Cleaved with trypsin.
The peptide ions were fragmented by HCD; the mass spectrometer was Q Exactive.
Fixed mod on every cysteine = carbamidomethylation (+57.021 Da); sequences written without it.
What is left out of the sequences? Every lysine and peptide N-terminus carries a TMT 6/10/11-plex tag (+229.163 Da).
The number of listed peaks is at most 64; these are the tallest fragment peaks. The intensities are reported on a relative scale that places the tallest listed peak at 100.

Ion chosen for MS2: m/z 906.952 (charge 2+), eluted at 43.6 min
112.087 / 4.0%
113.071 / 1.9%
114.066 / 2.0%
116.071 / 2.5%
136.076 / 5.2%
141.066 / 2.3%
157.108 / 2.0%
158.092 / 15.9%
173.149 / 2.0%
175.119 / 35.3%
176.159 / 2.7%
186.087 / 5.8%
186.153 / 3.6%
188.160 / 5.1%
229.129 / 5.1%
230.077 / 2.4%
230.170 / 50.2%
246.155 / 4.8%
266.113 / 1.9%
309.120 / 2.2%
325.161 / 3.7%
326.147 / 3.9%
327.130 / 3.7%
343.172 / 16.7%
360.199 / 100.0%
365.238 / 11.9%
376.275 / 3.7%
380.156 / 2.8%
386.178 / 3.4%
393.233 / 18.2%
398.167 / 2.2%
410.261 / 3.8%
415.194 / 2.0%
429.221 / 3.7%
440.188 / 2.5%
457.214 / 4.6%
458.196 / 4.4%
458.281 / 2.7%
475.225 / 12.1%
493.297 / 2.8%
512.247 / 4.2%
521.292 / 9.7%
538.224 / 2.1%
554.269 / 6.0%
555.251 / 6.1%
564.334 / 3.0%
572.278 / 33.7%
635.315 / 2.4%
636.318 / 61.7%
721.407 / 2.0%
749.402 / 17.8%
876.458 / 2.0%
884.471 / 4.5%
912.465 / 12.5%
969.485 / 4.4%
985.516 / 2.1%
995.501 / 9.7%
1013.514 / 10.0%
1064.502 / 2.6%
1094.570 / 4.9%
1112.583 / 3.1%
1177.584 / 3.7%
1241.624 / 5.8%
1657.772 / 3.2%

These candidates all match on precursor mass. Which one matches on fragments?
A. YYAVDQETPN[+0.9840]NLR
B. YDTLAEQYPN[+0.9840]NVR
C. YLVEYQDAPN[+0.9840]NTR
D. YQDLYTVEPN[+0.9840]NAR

D. b and y ions that find a matching peak: 3 for A, 2 for B, 2 for C and 15 for D.

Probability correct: 99%
Marked peaks:
imm(R-17) 112.087
imm(Y) 136.076
y(1)-18 157.108
y(1)-17 158.092
y(1) 175.119
internal NA 186.087
y(2)-17 229.129
internal N[+0.9840]N 230.077
whole tag 230.170
y(2) 246.155
internal PN[+0.9840]N 327.130
y(3)-17 343.172
y(3) 360.199
a(1) 365.238
b(1) 393.233
internal PN[+0.9840]NA 398.167
y(4)-18 457.214
y(4)-17 458.196
y(4) 475.225
a(2) 493.297
b(2) 521.292
y(5)-17 555.251
y(5) 572.278
b(3) 636.318
a(4) 721.407
b(4) 749.402
a(5) 884.471
b(5) 912.465
a(6) 985.516
b(6)-18 995.501
b(6) 1013.514
y(9) 1064.502
b(7)-18 1094.570
b(7) 1112.583
y(10) 1177.584
b(8) 1241.624